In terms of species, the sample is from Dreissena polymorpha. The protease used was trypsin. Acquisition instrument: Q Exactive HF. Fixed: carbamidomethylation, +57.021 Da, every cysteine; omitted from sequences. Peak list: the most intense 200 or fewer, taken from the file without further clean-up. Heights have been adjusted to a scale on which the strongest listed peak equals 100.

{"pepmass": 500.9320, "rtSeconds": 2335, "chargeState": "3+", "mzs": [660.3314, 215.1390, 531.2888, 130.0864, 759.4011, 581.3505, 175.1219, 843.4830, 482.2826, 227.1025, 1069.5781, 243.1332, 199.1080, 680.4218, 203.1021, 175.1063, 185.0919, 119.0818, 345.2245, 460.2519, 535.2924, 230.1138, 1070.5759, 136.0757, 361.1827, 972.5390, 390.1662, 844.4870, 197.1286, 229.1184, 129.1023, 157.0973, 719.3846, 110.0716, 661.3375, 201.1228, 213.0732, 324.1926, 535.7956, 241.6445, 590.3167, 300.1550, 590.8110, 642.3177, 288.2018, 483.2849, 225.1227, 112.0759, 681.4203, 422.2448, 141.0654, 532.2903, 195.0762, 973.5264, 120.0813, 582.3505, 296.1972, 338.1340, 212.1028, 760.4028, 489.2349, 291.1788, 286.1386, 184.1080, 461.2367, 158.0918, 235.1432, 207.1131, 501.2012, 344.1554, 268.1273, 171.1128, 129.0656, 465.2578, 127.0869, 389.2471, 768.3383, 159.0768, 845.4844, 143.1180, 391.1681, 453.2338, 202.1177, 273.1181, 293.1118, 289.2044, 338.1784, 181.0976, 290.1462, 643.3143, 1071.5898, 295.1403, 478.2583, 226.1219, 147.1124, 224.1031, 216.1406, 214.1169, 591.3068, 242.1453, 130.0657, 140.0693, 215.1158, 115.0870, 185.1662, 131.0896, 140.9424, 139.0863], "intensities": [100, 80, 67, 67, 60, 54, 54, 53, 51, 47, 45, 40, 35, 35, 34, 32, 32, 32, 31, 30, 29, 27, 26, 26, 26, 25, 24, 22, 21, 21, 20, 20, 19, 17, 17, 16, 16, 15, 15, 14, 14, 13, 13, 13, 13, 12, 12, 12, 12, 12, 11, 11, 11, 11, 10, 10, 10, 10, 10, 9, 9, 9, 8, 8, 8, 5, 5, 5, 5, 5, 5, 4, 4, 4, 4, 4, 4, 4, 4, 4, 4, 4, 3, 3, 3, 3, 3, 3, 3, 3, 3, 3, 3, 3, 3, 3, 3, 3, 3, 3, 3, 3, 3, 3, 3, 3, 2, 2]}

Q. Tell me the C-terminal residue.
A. Arginine, R.

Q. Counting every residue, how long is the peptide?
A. Number of residues: 13.

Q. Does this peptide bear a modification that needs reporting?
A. Negative.

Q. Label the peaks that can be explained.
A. 288.2018 y2 +LR; 345.2245 y3 +G; 482.2826 y4 +H; 241.6445 y4++; 581.3505 y5 +V; 291.1788 y5++; 680.4218 y6 +V; 843.4830 y7 +Y; 422.2448 y7++; 1069.5781 y9 +PE; 535.2924 y9++; 203.1021 b2 +TT; 158.0918 y1-NH3; 465.2578 y4-NH3; 590.3167 y10-H2O++; 590.8110 y10-NH3++; 185.0919 b2-H2O; 286.1386 b3-H2O; 175.1063 a2; 390.1662 int PEY; 489.2349 int PEYV; 110.0716 imm(H); 136.0757 imm(Y); 242.1453 y4++ isotope; 289.2044 y2 isotope; 391.1681 int PEY isotope; 483.2849 y4 isotope; 535.7956 y9++ isotope; 582.3505 y5 isotope; 681.4203 y6 isotope; 844.4870 y7 isotope; 845.4844 y7 2nd isotope; 1070.5759 y9 isotope

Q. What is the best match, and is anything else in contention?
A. TTTQPEYVVHGLR, 99%

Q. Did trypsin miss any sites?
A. No missed cleavages.

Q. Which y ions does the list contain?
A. y2, y3, y4, y5, y6, y7 and y9.

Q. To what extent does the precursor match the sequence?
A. +0.6 ppm, based on a calculated m/z of 500.9317.

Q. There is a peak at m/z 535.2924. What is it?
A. For m/z 535.2924, the assignment is y9++: the last 9 residues (PEYVVHGLR), charge 2+.